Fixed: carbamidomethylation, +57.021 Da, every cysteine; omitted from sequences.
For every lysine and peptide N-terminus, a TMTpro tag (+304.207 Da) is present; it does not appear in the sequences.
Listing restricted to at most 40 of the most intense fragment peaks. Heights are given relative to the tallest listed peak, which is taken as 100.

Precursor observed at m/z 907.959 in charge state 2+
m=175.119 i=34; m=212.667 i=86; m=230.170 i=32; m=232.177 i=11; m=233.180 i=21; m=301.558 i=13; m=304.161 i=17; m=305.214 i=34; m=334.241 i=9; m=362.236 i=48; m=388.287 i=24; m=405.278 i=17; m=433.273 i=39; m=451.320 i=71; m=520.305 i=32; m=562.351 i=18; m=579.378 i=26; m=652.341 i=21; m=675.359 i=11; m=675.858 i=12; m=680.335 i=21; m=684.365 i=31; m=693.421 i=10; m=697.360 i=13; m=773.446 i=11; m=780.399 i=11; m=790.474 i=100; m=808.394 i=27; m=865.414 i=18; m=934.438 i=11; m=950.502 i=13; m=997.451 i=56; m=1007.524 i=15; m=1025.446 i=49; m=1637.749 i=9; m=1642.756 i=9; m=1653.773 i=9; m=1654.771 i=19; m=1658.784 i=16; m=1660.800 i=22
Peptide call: GASCQGCPNQK
Match probability: 0.99
Modifications: only the fixed ones
Monoisotopic mass: 1813.9060 Da
Matched intensity: 62%
Backbone bonds with an ion: 10 of 10
Protein match: Cytosolic Fe-S cluster assembly factor NUBP1 (Nubp1, Q5I0L4)
Location: 19-29
Species: Rattus norvegicus
Stretches of unproven order: none
Fragment annotation: 305.214 is tag ion, 334.241 is a1+, 362.236 is b1+, 405.278 is a2+, 433.273 is b2+, 451.320 is y1+, 520.305 is b3+, 562.351 is y2-NH3+, 579.378 is y2+, 652.341 is a4+, 680.335 is b4+, 693.421 is y3+, 773.446 is y4-NH3+, 780.399 is a5+, 790.474 is y4+, 808.394 is b5+, 865.414 is b6+, 950.502 is y5+, 997.451 is a7+, 1007.524 is y6+, 1025.446 is b7+

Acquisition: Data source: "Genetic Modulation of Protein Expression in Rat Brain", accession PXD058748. The sample was obtained from Rattus norvegicus. Sample details: material: whole brain. Proteolytic enzyme: trypsin. Instrument: Orbitrap Fusion (fragmentation by HCD).